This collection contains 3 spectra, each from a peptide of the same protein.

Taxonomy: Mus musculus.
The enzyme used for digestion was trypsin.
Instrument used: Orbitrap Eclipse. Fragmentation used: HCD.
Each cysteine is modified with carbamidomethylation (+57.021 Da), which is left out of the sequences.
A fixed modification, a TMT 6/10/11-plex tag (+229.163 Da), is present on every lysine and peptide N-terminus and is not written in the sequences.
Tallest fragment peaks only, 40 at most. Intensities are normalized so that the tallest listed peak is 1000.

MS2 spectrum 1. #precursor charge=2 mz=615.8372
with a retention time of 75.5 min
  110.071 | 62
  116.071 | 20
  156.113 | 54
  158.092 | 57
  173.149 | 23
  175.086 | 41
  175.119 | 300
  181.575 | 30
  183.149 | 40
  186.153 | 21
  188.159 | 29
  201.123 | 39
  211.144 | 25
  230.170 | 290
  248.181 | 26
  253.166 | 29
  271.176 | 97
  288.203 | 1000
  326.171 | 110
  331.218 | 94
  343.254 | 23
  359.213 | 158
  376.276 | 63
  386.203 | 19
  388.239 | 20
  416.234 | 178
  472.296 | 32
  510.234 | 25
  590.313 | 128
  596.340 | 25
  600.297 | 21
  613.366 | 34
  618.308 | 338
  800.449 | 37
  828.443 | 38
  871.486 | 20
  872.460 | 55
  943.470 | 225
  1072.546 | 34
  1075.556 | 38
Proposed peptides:
- EGW(ox)PLDIR (90%)
Fragment annotation:
288.203: y2
618.308: b3
175.119: y1
230.170: tag ion
943.470: b6
416.234: b2
359.213: b1
590.313: a3
326.171: int PLD
271.176: y2-NH3
331.218: a1
158.092: y1-NH3
872.460: y7
183.149: int PL-CO
828.443: b5
800.449: a5
613.366: y5
211.144: int PL
596.340: y5-NH3
600.297: b3-H2O
388.239: a2
386.203: y3-NH3

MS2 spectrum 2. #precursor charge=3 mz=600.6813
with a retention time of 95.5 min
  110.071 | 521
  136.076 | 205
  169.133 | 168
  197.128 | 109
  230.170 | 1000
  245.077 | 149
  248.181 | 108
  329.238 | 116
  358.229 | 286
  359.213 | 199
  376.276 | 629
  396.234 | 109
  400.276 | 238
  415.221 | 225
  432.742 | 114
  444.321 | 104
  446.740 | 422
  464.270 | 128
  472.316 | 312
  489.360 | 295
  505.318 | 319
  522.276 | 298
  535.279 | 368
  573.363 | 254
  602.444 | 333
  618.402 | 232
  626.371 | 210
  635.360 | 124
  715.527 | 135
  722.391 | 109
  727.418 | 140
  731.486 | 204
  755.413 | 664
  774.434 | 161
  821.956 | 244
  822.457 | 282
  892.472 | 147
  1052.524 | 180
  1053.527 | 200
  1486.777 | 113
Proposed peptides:
- EYIRYDLLEK (99%)
Fragment annotation:
230.170: tag ion
376.276: y1
535.279: b6++
505.318: y2
522.276: b2
618.402: y3
136.076: immonium Y
731.486: y4
1053.527: b6-NH3 isotope
359.213: b1
1052.524: b6-NH3
774.434: b4-NH3
635.360: b3
396.234: b4++

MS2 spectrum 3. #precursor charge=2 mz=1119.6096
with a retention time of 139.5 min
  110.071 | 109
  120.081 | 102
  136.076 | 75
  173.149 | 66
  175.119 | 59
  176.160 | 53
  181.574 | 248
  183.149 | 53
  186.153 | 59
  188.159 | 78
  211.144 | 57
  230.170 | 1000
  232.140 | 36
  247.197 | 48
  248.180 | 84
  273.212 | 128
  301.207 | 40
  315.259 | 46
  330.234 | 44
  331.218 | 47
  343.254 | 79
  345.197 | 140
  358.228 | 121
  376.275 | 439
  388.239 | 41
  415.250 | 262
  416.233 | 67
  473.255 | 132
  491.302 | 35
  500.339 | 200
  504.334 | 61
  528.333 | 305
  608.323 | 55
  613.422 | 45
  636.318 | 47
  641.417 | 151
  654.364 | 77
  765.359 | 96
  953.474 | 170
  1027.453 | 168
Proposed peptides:
- QGLLPLTFADPSDYN(deam)K (99%)
Fragment annotation:
230.170: tag ion
376.275: y1
528.333: b3
415.250: b2
500.339: a3
953.474: y6
641.417: b4
358.228: b1
120.081: immonium F
654.364: y3
136.076: immonium Y
613.422: a4
330.234: a1
491.302: y2

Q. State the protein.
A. Aconitate hydratase, mitochondrial (Aco2, Q99KI0).

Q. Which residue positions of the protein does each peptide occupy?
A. EYIRYDLLEK (41-50), EGWPLDIR (371-378), QGLLPLTFADPSDYNK (702-717).

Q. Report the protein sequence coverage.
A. covered=34; length=780 residues; coverage=4%